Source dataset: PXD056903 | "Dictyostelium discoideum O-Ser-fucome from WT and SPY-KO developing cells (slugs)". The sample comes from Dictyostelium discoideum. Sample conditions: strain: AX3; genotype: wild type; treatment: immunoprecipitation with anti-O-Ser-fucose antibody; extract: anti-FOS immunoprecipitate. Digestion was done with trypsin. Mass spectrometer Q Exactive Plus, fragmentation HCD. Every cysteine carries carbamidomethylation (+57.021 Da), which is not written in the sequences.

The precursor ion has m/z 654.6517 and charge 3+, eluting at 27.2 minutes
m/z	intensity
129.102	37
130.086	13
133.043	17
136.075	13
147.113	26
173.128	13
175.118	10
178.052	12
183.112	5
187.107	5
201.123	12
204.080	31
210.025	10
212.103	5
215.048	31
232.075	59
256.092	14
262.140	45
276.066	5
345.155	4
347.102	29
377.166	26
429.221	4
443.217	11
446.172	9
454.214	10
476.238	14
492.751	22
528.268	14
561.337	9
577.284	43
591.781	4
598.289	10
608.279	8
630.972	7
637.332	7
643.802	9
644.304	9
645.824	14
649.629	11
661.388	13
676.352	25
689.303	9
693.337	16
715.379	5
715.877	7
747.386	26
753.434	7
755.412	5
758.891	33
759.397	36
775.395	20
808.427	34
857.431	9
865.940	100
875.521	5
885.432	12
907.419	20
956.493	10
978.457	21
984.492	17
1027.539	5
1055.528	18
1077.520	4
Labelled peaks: 147.113 [y1 +K]; 262.140 [y2 +D]; 377.166 [y3 +D]; 476.238 [y4 +V]; 577.284 [y5 +T]; 676.352 [y6 +V]; 747.386 [y7 +A]; 907.419 [y8 +C]; 454.214 [y8++]; 978.457 [y9 +A]; 1077.520 [y10 +V]; 637.332 [y12++ +PV]; 715.379 [y13++ +R]; 758.891 [y14++ +S]; 808.427 [y15++ +V]; 865.940 [y16++ +D]; 630.972 [y17+++ +C]; 232.075 [b2 +AC]; 347.102 [b3 +D]; 446.172 [b4 +V]; 689.303 [b6 +SR]; 345.155 [b6++]; 885.432 [b8 +PV]; 443.217 [b8++]; 984.492 [b9 +V]; 492.751 [b9++]; 1055.528 [b10 +A]; 528.268 [b10++]; 608.279 [b11++ +C]; 643.802 [b12++ +A]; 693.337 [b13++ +V]; 129.102 [y1-H2O]; 130.086 [y1-NH3]; 857.431 [y16-NH3++]; 204.080 [a2]; 956.493 [a9]; 1027.539 [a10]; 173.128 [internal VT-CO]; 183.112 [internal VT-H2O]; 187.107 [internal VS]; 201.123 [internal VT]; 276.066 [internal CD]; 133.043 [imm. C(cam)]; 644.304 [b12++ 13C]; 715.877 [y13++ 13C]; 759.397 [y14++ 13C]
Top hit: ACDVSRPVVACAVTVDDK - confident, 99%
Molecular formula: C80H136N24O29S2 | Precursor error: -0.7 ppm | Backbone bonds with an ion: 16 of 17 | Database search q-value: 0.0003 | From protein: NHP2-like protein 1 homolog (DDB_G0282243, Q54ST0) | Protein positions: 92-109 | Protein's organism: Dictyostelium discoideum | Stretches of unproven order: P7-V8